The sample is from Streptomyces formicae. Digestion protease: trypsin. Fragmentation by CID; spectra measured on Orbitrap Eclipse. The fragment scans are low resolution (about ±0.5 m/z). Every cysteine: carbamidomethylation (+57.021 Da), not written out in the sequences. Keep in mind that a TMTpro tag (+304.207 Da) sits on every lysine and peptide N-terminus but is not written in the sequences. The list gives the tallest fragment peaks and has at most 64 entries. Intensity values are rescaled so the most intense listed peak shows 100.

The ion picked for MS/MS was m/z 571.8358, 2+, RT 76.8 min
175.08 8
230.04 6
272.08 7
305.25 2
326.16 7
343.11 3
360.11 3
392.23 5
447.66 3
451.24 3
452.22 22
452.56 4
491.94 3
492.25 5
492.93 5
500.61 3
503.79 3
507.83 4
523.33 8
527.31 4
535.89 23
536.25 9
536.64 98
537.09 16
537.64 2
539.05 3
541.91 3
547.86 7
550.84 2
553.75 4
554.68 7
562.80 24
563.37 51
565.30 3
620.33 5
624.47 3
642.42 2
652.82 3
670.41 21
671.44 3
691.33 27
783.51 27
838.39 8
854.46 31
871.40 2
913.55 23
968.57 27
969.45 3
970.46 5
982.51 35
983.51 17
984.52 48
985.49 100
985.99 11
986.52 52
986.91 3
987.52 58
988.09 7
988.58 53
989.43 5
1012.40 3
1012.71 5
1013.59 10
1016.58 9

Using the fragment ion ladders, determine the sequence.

Given a precursor m/z of 571.8358 and a charge of 2+, the neutral mass equals 1141.657 Da.

y series, C-terminal residue first, counted from water plus a proton (19.018):
y1 175.08: +156.06 = R
y3 360.11: +185.03 = possibly A + N, or G + Q
y5 620.33: +260.22 = possibly E + M, or F + L/I, or L/I + M(+15.99), or P + Y
y6 691.33: +71.00 = A
The gap from the last y ion to the whole peptide (MH+) is 451.33, which corresponds to F with the terminal +304.21

Take a proton (1.007) as the start and read the b series from the N-terminus:
b1 452.22: +451.21 = F with the terminal +304.21
b2 523.33: +71.11 = A
b3 670.41: +147.08 = F
b4 783.51: +113.10 = L/I
b5 854.46: +70.95 = A
b6 968.57: +114.11 = N
From the last b ion to the whole peptide (MH+, less water): 156.08 = R

Matched to FAFLANR, 1141.657 Da calc. The mass differences alone cannot distinguish L from I.

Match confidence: 0.99
Fragment assignments: y1 175.08; y3 360.11; y5 620.33; y6 691.33; b1 452.22; b2 523.33; b3 670.41; b4 783.51; b5 854.46; b6 968.57; y2-NH3 272.08; y3-NH3 343.11; a3 642.42; p-H2O 2+ 562.80; b3 iso1 671.44; b6 iso1 969.45